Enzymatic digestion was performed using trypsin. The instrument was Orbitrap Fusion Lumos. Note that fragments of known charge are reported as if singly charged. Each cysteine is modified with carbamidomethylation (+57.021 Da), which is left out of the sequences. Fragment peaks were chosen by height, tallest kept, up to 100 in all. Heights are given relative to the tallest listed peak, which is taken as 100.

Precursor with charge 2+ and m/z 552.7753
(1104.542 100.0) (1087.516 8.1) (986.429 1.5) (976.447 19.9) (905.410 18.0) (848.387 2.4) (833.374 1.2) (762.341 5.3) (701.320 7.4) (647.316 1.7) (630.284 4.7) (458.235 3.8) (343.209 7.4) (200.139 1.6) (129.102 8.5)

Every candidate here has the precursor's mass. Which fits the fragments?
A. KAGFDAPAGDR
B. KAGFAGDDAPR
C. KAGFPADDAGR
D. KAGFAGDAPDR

Answer: B

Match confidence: 0.99
Assignments:
343.209: y(3)
458.235: y(4)
630.284: y(6)
701.320: y(7)
848.387: y(8)
905.410: y(9)
976.447: y(10)
200.139: b(2)
647.316: b(7)
762.341: b(8)
833.374: b(9)
1104.542: p